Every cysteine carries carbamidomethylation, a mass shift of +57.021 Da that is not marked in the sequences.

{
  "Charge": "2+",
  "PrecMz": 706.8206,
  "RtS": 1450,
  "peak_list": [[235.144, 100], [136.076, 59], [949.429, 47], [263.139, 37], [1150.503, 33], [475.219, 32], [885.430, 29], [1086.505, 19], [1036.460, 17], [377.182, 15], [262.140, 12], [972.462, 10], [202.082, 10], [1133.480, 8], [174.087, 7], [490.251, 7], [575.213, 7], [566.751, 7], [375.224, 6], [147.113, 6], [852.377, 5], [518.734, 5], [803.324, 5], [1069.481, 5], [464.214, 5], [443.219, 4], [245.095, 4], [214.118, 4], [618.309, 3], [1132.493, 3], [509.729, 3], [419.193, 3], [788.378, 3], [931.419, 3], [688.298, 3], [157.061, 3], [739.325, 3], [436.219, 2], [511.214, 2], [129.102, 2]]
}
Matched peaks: 147.113 = y1 +K | 262.140 = y2 +D | 375.224 = y3 +I | 490.251 = y4 +D | 618.309 = y5 +Q | 852.377 = y7 +M(ox)S | 949.429 = y8 +P | 475.219 = y8++ | 1036.460 = y9 +S | 518.734 = y9++ | 1150.503 = y10 +N | 263.139 = b2 +YV | 377.182 = b3 +N | 464.214 = b4 +S | 129.102 = y1-H2O | 788.378 = y7-CH4SO | 885.430 = y8-CH4SO | 931.419 = y8-H2O | 443.219 = y8-CH4SO++ | 972.462 = y9-CH4SO | 509.729 = y9-H2O++ | 1086.505 = y10-CH4SO | 1132.493 = y10-H2O | 566.751 = y10-H2O++ | 235.144 = a2 | 436.219 = a4 | 174.087 = internal NS-CO | 202.082 = internal NS | 214.118 = internal VN | 245.095 = internal PM(ox) | 575.213 = internal PM(ox)SQD | 688.298 = internal PM(ox)SQDI | 136.076 = imm Y
Proposed peptides:
  YVNSPM(ox)SQDIDK, probability 0.99
Modified residues: oxidation on M6; Monoisotopic mass: 1411.6289 Da; Intensity explained: 95%; Bonds covered: 9 of 11; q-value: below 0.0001; Measured neutral mass: 1411.627 Da

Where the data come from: Species of origin: Prevotella intermedia ATCC 25611 = DSM 20706. Sample details: strain: ATCC 25611. Proteins were cut into peptides with trypsin. Instrument for these spectra: Orbitrap Fusion Lumos.